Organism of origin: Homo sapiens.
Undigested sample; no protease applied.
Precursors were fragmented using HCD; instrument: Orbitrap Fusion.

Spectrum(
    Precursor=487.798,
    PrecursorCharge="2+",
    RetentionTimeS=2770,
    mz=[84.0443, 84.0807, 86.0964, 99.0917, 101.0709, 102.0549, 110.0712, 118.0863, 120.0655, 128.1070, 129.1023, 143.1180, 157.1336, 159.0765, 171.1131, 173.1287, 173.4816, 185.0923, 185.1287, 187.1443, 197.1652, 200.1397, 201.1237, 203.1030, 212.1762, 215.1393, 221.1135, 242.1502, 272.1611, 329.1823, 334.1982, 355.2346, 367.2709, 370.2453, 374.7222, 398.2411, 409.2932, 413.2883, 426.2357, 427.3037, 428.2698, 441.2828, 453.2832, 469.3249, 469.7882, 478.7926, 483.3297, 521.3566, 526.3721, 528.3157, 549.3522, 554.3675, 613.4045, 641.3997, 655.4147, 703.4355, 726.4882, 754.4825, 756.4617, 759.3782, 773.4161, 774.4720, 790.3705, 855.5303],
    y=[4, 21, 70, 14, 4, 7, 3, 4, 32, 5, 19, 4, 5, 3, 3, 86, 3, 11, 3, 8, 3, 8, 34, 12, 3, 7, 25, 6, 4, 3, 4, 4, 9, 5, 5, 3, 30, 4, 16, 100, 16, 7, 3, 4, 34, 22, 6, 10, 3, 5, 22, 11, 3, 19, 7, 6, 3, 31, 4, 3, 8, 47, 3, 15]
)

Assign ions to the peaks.
120.0655 -> y1 +T, 221.1135 -> y2 +T, 334.1982 -> y3 +L, 703.4355 -> y7, 774.4720 -> y8 +A, 201.1237 -> b2 +SI, 272.1611 -> b3 +A, 528.3157 -> b6 +KAG, 641.3997 -> b7 +I, 754.4825 -> b8 +L, 855.5303 -> b9 +T, 428.2698 -> b9^2, 102.0549 -> y1-H2O, 203.1030 -> y2-H2O, 756.4617 -> y8-H2O, 453.2832 -> b5-H2O, 173.1287 -> a2, 613.4045 -> a7, 726.4882 -> a8, 478.7926 -> p-H2O^2, 143.1180 -> GI-CO internal, 157.1336 -> IA-CO internal, 171.1131 -> GI internal, 185.1287 -> IA internal, 187.1443 -> LT-CO internal, 200.1397 -> AK internal, 215.1393 -> LT internal, 242.1502 -> AGI internal, 355.2346 -> AGIL internal, 370.2453 -> KAGI internal, 84.0807 -> Imm-K-NH3, 86.0964 -> Imm-L/I

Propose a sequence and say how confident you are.
SIAKAGILTT
Confidence: firm

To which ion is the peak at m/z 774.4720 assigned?
The ion y8 gives the peak at m/z 774.4720; it corresponds to the last 8 residues (AKAGILTT), charge 1+.

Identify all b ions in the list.
b2, b3, b6, b7, b8 and b9.